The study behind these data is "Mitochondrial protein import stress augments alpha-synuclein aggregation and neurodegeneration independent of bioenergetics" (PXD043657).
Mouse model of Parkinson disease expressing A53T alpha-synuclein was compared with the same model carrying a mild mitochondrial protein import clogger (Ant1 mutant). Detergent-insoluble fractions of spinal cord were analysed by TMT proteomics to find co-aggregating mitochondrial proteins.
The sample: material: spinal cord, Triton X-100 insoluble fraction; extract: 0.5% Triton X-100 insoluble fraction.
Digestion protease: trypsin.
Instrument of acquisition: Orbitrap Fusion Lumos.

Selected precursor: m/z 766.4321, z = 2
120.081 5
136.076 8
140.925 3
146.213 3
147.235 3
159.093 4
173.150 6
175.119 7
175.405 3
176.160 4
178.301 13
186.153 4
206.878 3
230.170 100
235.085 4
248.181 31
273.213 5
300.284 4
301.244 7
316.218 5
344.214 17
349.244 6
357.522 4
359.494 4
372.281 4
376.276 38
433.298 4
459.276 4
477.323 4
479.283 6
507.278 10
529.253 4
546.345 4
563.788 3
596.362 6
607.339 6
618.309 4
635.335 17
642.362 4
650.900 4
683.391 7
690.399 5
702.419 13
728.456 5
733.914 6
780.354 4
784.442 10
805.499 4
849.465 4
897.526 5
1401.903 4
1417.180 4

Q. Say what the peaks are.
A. 136.076 is imm Y, 230.170 is tag ion, 316.218 is a1, 344.214 is b1, 376.276 is y1, 479.283 is a2, 507.278 is b2, 596.362 is y3, 607.339 is a3, 618.309 is b3-NH3, 635.335 is b3, 683.391 is y4, 784.442 is y5, 849.465 is b5, 897.526 is y6

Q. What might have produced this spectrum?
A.
1) (tmt)-NYQLTSGYK(tmt), probability 99%

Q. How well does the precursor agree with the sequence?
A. Against the calculated m/z of 766.4297, the error is +3.2 ppm.

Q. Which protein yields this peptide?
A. Ryanodine receptor 2 (Ryr2, E9Q401), residues 969 to 977.

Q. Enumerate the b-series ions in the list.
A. b1, b2, b3 and b5.